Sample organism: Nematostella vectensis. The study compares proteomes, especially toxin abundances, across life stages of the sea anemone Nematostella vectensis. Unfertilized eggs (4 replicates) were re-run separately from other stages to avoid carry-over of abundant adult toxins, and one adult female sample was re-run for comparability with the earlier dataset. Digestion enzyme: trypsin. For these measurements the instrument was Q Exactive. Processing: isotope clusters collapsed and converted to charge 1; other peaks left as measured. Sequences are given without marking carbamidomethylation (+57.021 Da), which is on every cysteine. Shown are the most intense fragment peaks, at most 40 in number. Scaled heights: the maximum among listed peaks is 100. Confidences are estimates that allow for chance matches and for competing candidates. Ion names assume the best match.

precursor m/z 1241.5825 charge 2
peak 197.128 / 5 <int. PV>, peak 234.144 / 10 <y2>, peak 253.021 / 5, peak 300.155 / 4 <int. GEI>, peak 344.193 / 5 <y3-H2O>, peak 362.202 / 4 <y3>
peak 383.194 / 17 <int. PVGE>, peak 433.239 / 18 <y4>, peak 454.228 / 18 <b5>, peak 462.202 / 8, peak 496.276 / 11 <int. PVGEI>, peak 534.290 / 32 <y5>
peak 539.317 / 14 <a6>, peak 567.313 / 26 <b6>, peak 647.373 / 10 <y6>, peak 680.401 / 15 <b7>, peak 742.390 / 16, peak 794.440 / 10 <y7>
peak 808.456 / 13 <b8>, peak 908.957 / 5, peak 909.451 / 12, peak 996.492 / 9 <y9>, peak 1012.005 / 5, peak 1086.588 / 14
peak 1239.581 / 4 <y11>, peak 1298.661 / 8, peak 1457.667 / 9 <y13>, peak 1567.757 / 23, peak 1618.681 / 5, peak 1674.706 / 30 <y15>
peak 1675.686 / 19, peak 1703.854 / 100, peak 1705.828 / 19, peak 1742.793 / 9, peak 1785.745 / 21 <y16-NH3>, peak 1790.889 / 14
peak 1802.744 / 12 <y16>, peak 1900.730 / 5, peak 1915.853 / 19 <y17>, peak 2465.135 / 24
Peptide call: APVGEIIQGCSMNESDFITAQSK
Confidence: 99%
Could also be: none found
Formula: C104H168N28O38S2
Intensity explained: 52%
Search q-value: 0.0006
Protein's organism: Nematostella vectensis
Neutral mass: 2481.150 Da
Stretches of unproven order: A1-E5, G9-C10, S11-M12, N13-E14, S15-D16, S22-K23